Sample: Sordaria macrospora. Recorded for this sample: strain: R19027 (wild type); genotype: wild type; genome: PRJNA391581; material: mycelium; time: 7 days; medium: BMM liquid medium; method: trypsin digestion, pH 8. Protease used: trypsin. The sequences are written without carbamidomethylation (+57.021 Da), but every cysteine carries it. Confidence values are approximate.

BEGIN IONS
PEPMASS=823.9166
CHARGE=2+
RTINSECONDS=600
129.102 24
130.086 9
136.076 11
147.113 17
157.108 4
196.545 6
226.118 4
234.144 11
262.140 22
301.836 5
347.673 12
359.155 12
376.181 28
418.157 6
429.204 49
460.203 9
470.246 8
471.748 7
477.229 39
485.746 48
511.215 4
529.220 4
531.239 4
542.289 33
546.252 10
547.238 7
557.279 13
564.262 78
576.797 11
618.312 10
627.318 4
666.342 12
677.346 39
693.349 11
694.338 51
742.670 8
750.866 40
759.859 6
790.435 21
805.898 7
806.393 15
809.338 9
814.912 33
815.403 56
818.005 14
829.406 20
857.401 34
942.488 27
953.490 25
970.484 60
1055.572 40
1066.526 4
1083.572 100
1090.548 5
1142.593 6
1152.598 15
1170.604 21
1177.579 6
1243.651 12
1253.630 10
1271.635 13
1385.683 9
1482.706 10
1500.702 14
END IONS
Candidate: RQNASHYLLSTNDK (0.99)
Molecular formula: C69H111N23O24
Calculated monoisotopic mass: 1645.8172 Da
Matched intensity: 89%
Bond coverage: 10 of 13
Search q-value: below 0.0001
Organism: Sordaria macrospora
Precursor neutral mass: 1645.819 Da
Labelled peaks:
1083.57,b9
564.26,y5
970.48,b8
815.40,parent-NH3++
694.34,b6
429.20,b7++
485.75,b8++
1055.57,a9
750.87,b13++
477.23,y4
677.35,y6
857.40,b7
542.29,b9++
814.91,parent-H2O++
376.18,y3
942.49,a8
953.49,y8
129.10,y1-H2O
262.14,y2
790.44,y7
1170.60,b10
829.41,a7
147.11,y1
1152.60,b10-H2O
1500.70,b13
1271.64,b11
557.28,b5
666.34,a6
1243.65,a11
359.16,y3-NH3
576.80,b10-H2O++
136.08,imm. Y
693.35,b12++
546.25,y5-H2O
1253.63,b11-H2O
1482.71,b13-H2O
1385.68,b12
130.09,y1-NH3
460.20,y4-NH3
470.25,b4
547.24,y5-NH3
418.16,internal STND
1177.58,y10
1090.55,y9
627.32,b11-H2O++